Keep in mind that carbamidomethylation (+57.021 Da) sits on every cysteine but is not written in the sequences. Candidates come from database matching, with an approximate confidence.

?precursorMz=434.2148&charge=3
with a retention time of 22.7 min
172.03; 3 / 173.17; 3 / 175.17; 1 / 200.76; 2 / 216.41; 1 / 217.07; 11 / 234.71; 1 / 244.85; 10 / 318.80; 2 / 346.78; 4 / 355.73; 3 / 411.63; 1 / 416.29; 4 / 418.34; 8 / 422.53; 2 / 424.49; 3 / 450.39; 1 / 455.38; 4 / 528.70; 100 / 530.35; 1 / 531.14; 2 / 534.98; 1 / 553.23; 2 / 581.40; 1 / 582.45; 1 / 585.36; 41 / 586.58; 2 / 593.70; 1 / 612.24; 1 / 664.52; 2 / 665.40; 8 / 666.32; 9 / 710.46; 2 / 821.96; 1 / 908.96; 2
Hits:
  MLFSGEDVM[+15.9949]KK | 99%
Molecular formula: C56H93N13O18S2
Error: +1.7 ppm
Matched intensity: 69%
Bond coverage: 3 of 10
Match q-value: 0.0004
Protein match: ATPase subunit of ABC transporter with duplicated ATPase domains (C8U37_1239, A0A2T5IBQ4)
Organism: Trichococcus patagoniensis
Identified fragments:
172.03; 3 (none) / 173.17; 3 (none) / 175.17; 1 (none) / 200.76; 2 (none) / 216.41; 1 (none) / 217.07; 11 (a2) / 234.71; 1 (none) / 244.85; 10 (b2) / 318.80; 2 (none) / 346.78; 4 (none) / 355.73; 3 (none) / 411.63; 1 (none) / 416.29; 4 (none) / 418.34; 8 (none) / 422.53; 2 (none) / 424.49; 3 (none) / 450.39; 1 (none) / 455.38; 4 (y8^2) / 528.70; 100 (y9^2) / 530.35; 1 (none) / 531.14; 2 (none) / 534.98; 1 (none) / 553.23; 2 (none) / 581.40; 1 (none) / 582.45; 1 (none) / 585.36; 41 (y10^2) / 586.58; 2 (none) / 593.70; 1 (none) / 612.24; 1 (none) / 664.52; 2 (none) / 665.40; 8 (none) / 666.32; 9 (none) / 710.46; 2 (none) / 821.96; 1 (none) / 908.96; 2 (y8)

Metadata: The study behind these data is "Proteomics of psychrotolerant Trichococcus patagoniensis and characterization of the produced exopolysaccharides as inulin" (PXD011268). Sample organism: Trichococcus patagoniensis. Conditions of this sample: strain: DSM 18806T; material: cells; treatment: growth at 30 °C; extract: French press lysate, in-gel tryptic digest; fraction: gel slice b. For digestion, trypsin was used. Instrument used: LTQ Orbitrap. Fragmentation used: CID. Fragment tolerance: 0.5 m/z.